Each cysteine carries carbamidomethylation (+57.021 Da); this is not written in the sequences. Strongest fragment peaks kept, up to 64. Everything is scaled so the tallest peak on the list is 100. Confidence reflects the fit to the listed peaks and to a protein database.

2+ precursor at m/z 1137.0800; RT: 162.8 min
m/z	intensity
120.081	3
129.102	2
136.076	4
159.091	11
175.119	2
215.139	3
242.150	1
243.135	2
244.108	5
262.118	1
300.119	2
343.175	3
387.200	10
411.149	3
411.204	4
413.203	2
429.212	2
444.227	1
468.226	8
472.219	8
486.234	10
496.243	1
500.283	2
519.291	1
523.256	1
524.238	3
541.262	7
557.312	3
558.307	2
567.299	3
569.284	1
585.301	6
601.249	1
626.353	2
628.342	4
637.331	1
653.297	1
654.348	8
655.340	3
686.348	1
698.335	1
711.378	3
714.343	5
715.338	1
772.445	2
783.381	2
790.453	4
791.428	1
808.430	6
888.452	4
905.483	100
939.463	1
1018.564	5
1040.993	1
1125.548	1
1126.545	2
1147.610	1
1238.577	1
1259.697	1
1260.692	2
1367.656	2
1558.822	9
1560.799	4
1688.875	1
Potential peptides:
1. EIWGVEPSDLQIPPPNIPRD with an M+1 precursor (moderate)
2. EIWGVEPSDLQ[Deamidated]IPPPNIPRD (very low)
The 1 Da shift has two readings: isotope or deamidation.
From protein: Glycogen phosphorylase, brain form (PYGB, P11216)
Species: Homo sapiens
Measured neutral mass: 2272.145 Da (M+1 peak)
Fragment matches for the first candidate: 387.200 (y3+ +PRD), 500.283 (y4+ +I), 711.378 (y6+ +PN), 808.430 (y7+ +P), 905.483 (y8+ +P), 1018.564 (y9+ +I), 1259.697 (y11+ +LQ), 1558.822 (y14+ +PSD), 243.135 (b2+ +EI), 429.212 (b3+ +W), 486.234 (b4+ +G), 585.301 (b5+ +V), 714.343 (b6+ +E), 1126.545 (b10+), 888.452 (y8-NH3+), 411.204 (b3-H2O+), 468.226 (b4-H2O+), 567.299 (b5-H2O+), 215.139 (a2+), 686.348 (a6+), 242.150 (int LQ), 244.108 (int WG), 300.119 (int PSD), 343.175 (int WGV), 413.203 (int VEPS), 472.219 (int WGVE), 519.291 (int PPPNI), 541.262 (int PSDLQ), 654.348 (int PSDLQI), 159.091 (immonium W), 1260.692 (y11+ 13C)

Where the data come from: Derived from Homo sapiens. The sample: material: prostate tissue, formalin-fixed paraffin-embedded; method: Super-SILAC spike-in standard, SAX fractionation, Q Exactive; extract: whole cell protein extract, FASP digest. MS/MS fragmentation: HCD.